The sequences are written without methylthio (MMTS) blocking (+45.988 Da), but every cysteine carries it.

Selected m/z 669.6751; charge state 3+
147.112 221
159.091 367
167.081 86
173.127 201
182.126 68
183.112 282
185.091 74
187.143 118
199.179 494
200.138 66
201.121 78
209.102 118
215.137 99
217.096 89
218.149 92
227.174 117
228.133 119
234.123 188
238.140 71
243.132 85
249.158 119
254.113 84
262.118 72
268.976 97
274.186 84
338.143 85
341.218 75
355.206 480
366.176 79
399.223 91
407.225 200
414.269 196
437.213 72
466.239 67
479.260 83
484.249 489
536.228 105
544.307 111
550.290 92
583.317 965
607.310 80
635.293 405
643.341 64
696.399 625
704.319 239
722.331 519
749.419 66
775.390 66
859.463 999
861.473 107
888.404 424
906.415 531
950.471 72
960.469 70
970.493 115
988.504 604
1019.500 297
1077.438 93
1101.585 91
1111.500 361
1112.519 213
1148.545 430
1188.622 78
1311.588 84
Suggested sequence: KEDYVSPSLEYLVEHAK
Match confidence: 0.99
Other contenders: n/a
Modified residues: none
Theoretical neutral mass: 2005.9997 Da
Explained intensity: 66%
Bonds covered: 13 of 16
From protein: Nuclear migration protein NUM1 (NUM1, Q00402)
Position in protein: 587-603
Order taken from the database: K1-Y4
Ions assigned: 859.46 [y7], 583.32 [y5], 696.40 [y6], 988.50 [y8], 906.42 [b8], 722.33 [b6], 484.25 [y4], 355.21 [y3], 1148.55 [b10], 888.40 [b8-H2O], 635.29 [b5], 1019.50 [b9], 704.32 [b6-H2O], 147.11 [y1], 209.10 [int(HA)], 970.49 [y8-H2O], 536.23 [b4], 215.14 [int(LE-CO)], 218.15 [y2], 1101.59 [y9], 167.08 [int(SP-H2O)], 338.14 [int(EHA)], 243.13 [int(LE)], 1311.59 [b11], 479.26 [int(LVEH)], 366.18 [int(VEH)], 1188.62 [y10], 201.12 [y2-NH3], 185.09 [int(SP)], 437.21 [int(VEHA)], 466.24 [y4-H2O], 200.14 [y2-H2O], 643.34 [y11^2+]

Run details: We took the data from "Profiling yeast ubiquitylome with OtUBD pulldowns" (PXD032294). Sample species: Saccharomyces cerevisiae. Experimental condition: material: whole cell lysate, affinity pulldown eluate; medium: YPD; time: mid-exponential phase. The proteins underwent trypsin digestion. MS used: Q Exactive.